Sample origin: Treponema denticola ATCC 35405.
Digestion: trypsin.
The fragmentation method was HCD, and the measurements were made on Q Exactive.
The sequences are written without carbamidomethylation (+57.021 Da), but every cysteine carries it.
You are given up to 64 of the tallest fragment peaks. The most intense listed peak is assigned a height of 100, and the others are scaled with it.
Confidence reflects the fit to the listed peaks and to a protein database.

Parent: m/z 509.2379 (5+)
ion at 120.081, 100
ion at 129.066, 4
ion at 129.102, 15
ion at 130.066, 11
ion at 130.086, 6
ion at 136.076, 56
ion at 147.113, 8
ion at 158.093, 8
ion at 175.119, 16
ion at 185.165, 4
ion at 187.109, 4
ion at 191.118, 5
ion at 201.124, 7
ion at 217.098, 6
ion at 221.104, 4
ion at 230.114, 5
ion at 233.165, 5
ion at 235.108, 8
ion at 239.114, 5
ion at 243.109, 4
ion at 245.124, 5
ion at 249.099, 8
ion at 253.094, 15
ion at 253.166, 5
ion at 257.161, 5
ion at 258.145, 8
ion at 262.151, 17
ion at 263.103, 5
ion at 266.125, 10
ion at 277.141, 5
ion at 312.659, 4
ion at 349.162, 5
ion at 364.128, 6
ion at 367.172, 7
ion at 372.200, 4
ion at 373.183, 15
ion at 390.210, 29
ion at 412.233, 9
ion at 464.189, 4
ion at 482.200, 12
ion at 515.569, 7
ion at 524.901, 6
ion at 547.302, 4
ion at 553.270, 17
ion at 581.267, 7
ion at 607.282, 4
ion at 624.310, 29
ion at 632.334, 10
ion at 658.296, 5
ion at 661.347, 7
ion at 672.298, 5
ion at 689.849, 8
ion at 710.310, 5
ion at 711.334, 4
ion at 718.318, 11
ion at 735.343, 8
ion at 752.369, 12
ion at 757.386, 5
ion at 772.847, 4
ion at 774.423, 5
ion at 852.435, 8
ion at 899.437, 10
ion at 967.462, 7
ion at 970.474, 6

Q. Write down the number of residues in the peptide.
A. Peptide length = 22 residues.

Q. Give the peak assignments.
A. immonium F (120.08); internal-AG (129.07); immonium Y (136.08); y1-NH3 (158.09); y1 (175.12); internal-TH-H2O (221.10); b2 (230.11); internal-AY (235.11); internal-TH (239.11); y2-NH3 (245.12); internal-HD (253.09); y2 (262.15); internal-QH (266.13); y4^2 (277.14); y5^2 (312.66); b3-H2O (349.16); b3 (367.17); y3-H2O (372.20); y3-NH3 (373.18); y3 (390.21); b4-H2O (464.19); b4 (482.20); b14^3 (524.90); y4 (553.27); b5 (581.27); y5-NH3 (607.28); y5 (624.31); b6 (710.31); b13^2 (718.32); y6-NH3 (735.34); y6 (752.37); y7 (899.44); y8 (970.47)

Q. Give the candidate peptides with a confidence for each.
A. TQHDVEVMTHEAGHAFQAYQSR
Estimated confidence: near certain, 99%

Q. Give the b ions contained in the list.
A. b2, b3, b4, b5, b6, b13 and b14.

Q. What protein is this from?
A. Oligoendopeptidase F, putative (TDE_2738, Q73J38), residues 359 to 380.

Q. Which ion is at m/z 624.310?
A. The peak at m/z 624.310 comes from y5, that is, the last 5 residues (AYQSR), charge 1+.

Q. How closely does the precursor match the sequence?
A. Calc. m/z 509.2364, error +3.0 ppm.